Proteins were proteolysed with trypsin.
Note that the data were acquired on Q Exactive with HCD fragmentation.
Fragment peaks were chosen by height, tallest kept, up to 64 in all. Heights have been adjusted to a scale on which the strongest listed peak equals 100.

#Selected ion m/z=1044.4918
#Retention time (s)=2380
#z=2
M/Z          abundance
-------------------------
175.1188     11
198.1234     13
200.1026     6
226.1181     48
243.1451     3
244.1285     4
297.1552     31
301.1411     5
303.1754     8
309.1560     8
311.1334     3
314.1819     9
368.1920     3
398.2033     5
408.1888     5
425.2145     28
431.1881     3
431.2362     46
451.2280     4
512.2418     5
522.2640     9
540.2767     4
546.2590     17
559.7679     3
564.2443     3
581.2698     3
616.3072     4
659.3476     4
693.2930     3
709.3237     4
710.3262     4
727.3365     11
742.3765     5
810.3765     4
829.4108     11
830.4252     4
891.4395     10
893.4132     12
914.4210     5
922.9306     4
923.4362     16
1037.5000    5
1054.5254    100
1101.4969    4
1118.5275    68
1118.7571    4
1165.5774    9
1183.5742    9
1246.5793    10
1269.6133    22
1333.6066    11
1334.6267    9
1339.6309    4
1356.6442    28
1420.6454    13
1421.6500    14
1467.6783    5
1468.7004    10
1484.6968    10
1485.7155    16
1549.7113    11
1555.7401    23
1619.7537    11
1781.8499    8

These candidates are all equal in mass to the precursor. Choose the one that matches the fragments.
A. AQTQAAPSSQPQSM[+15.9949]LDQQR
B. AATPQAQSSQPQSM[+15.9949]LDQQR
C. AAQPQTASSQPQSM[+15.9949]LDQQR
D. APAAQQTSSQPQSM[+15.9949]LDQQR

Option B. A count of matched b and y ions gives 12 for A, 16 for B, 12 for C and 11 for D.

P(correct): 98%
Identified fragments: y1 (175.1188), b3-18 (226.1181), b3 (244.1285), internal PQA (297.1552), y2 (303.1754), internal ATPQ (398.2033), internal PQAQ (425.2145), internal QSSQ (431.1881), y3 (431.2362), b5-18 (451.2280), internal PQAQS (512.2418), b6-18 (522.2640), b6 (540.2767), y4 (546.2590), y9(2+) (559.7679), y5 (659.3476), y14(2+) (810.3765), y7-64 (829.4108), y7 (893.4132), y16-17(2+) (914.4210), y16(2+) (922.9306), y9-64 (1054.5254), y9-17 (1101.4969), y9 (1118.5275), y10 (1246.5793), y11-64 (1269.6133), y11 (1333.6066), y12-64 (1356.6442), y12 (1420.6454), y12 iso1 (1421.6500), y14-64 (1555.7401), y14 (1619.7537)